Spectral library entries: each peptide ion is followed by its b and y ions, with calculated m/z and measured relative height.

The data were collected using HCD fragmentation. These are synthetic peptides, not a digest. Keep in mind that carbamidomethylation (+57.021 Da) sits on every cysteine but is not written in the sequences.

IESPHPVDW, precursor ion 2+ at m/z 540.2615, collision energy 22
1) 205.097,"1899" y1
2) 243.134,"8798" b2
3) 320.124,"1700" y2
4) 330.166,"1100" b3
5) 331.169,"100" b6²⁺
6) 419.193,"300" y3
7) 438.217,"400" b8²⁺
8) 483.719,"100" y8²⁺
9) 516.245,"1999" y4
10) 564.278,"1300" b5
11) 653.304,"2199" y5
12) 750.357,"1600" y6
13) 760.399,"1100" b7
14) 837.389,"9999" y7
15) 875.426,"1899" b8
16) 966.432,"3100" y8

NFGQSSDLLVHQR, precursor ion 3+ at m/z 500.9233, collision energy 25
1) 175.119,"100" y1
2) 220.622,"100" y3²⁺
3) 262.119,"1400" b2
4) 303.178,"300" y2
5) 319.140,"300" b3
6) 383.240,"100" y6²⁺
7) 440.236,"1200" y3
8) 440.754,"100" y7²⁺
9) 484.270,"500" y8²⁺
10) 527.786,"2600" y9²⁺
11) 539.305,"1100" y4
12) 591.815,"700" y10²⁺
13) 620.326,"9999" y11²⁺
14) 652.389,"500" y5
15) 693.860,"900" y12²⁺
16) 765.473,"300" y6
17) 880.500,"200" y7
18) 967.532,"300" y8
19) 1054.564,"500" y9

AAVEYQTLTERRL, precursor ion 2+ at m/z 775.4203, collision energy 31
1) 143.081,"1333" b2
2) 242.150,"4665" b3
3) 288.203,"1999" y2
4) 371.193,"3999" b4
5) 444.304,"7997" y3
6) 534.256,"1999" b5
7) 590.328,"9999" y9²⁺
8) 654.849,"1333" y10²⁺
9) 704.383,"1999" y11²⁺
10) 709.873,"5331" b12²⁺
11) 739.902,"1999" y12²⁺
12) 876.446,"666" b8
13) 1016.585,"666" y8
14) 1262.638,"1333" b11

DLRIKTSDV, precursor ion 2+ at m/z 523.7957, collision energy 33
1) 118.086,"1500" y1
2) 229.118,"700" b2
3) 233.113,"3601" y2
4) 313.703,"100" b5²⁺
5) 320.145,"800" y3
6) 364.227,"1400" b6²⁺
7) 385.219,"2700" b3
8) 407.743,"3999" b7²⁺
9) 409.740,"300" y7²⁺
10) 421.193,"600" y4
11) 465.256,"9501" b8²⁺
12) 466.282,"9999" y8²⁺
13) 498.303,"1800" b4
14) 549.288,"800" y5
15) 626.398,"5297" b5
16) 662.372,"600" y6
17) 727.446,"1300" b6
18) 814.478,"1300" b7
19) 818.473,"500" y7
20) 929.505,"1300" b8

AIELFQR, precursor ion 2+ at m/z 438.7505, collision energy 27
1) 175.119,"600" y1
2) 185.128,"2700" b2
3) 303.178,"600" y2
4) 314.171,"800" b3
5) 403.232,"200" y6²⁺
6) 450.246,"1999" y3
7) 563.330,"3100" y4
8) 692.373,"9999" y5
9) 805.457,"100" y6

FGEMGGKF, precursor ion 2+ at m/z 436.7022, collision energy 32
1) 166.086,"2099" y1
2) 205.097,"9198" b2
3) 294.181,"3401" y2
4) 334.140,"4799" b3
5) 351.203,"2400" y3
6) 408.224,"7402" y4
7) 539.265,"6201" y5
8) 668.307,"2099" y6
9) 707.318,"1500" b7
10) 725.329,"9999" y7

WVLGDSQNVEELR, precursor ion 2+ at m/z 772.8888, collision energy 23
1) 175.119,"800" y1
2) 286.155,"7597" b2
3) 288.203,"900" y2
4) 399.239,"1800" b3
5) 417.246,"800" y3
6) 456.261,"300" b4
7) 546.288,"1700" y4
8) 571.287,"800" b5
9) 630.315,"9999" y11²⁺
10) 645.357,"600" y5
11) 658.320,"200" b6
12) 679.849,"800" y12²⁺
13) 759.400,"1200" y6
14) 786.378,"300" b7
15) 887.458,"800" y7
16) 900.421,"200" b8
17) 974.490,"1999" y8
18) 999.489,"400" b9
19) 1089.517,"1200" y9
20) 1128.532,"300" b10
21) 1146.539,"5497" y10
22) 1257.575,"300" b11
23) 1259.623,"8300" y11
24) 1358.691,"500" y12
25) 1370.659,"100" b12

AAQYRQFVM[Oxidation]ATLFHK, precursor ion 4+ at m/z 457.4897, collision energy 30
1) 136.074,"2700" imm(Y)
2) 143.081,"8598" b2
3) 147.113,"6098" y1
4) 271.140,"1300" b3
5) 272.666,"500" y4²⁺
6) 284.172,"8500" y2
7) 323.190,"1000" y5²⁺
8) 358.708,"1100" y6²⁺
9) 359.685,"600" b6²⁺
10) 431.240,"7597" y3
11) 432.226,"4199" y7²⁺
12) 465.252,"1200" y11³⁺
13) 481.760,"1600" y8²⁺
14) 482.754,"1700" b8²⁺
15) 519.606,"900" y12³⁺
16) 544.324,"7402" y4
17) 556.271,"5297" b9²⁺
18) 585.971,"1000" y14³⁺
19) 619.324,"1300" y10²⁺
20) 645.372,"7299" y5
21) 697.374,"1500" y11²⁺
22) 716.409,"9999" y6
23) 718.363,"1100" b6
24) 778.906,"4499" y12²⁺
25) 863.444,"6401" y7
26) 865.432,"2500" b7
27) 962.513,"700" y8
28) 964.500,"900" b8

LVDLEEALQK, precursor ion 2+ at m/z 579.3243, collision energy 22
1) 147.113,"400" y1
2) 213.160,"4799" b2
3) 275.171,"400" y2
4) 328.187,"1800" b3
5) 388.255,"300" y3
6) 441.271,"500" b4
7) 459.293,"500" y4
8) 473.248,"300" y8²⁺
9) 522.782,"300" y9²⁺
10) 570.313,"1000" b5
11) 588.335,"1100" y5
12) 699.356,"200" b6
13) 717.378,"2099" y6
14) 770.393,"200" b7
15) 830.462,"1200" y7
16) 883.477,"200" b8
17) 945.489,"9999" y8
18) 1011.536,"200" b9
19) 1044.557,"600" y9